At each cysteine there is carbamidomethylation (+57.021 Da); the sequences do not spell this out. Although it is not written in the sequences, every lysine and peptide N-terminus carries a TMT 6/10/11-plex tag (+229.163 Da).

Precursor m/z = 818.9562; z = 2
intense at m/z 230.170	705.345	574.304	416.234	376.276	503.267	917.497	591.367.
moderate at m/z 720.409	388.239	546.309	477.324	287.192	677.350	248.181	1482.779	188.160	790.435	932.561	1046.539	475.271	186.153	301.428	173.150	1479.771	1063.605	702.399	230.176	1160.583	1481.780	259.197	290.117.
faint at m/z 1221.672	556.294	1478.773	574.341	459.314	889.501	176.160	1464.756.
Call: GESAMLVENTK (99%)
Chemical formula: C64[13C]8H123N15[15N]2O23S
Calculated monoisotopic mass: 1635.8908 Da
Share of listed intensity explained: 86%
Bond coverage: 9 of 10
Protein match: Reticulon-4 (Rtn4, Q99P72)
Protein's organism: Mus musculus
Order taken from the database: L6-V7
Assigned peaks: cleaved tag 230.17, a1 259.20, b1 287.19, int SAM 290.12, y1 376.28, a2 388.24, b2 416.23, y2-H2O 459.31, a3 475.27, y2 477.32, b3 503.27, a4 546.31, b4-H2O 556.29, b4 574.30, y3-NH3 574.34, y3 591.37, a5 677.35, y4-H2O 702.40, b5 705.35, y4 720.41, a7 889.50, b7 917.50, y6 932.56, b8 1046.54, y7 1063.61, b9 1160.58, y9 1221.67

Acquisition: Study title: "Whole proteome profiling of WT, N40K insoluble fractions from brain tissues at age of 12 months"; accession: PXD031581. The origin of the sample is Mus musculus. Digestion of the proteins employed trypsin. For these measurements the instrument was Q Exactive HF and fragmentation was done by HCD.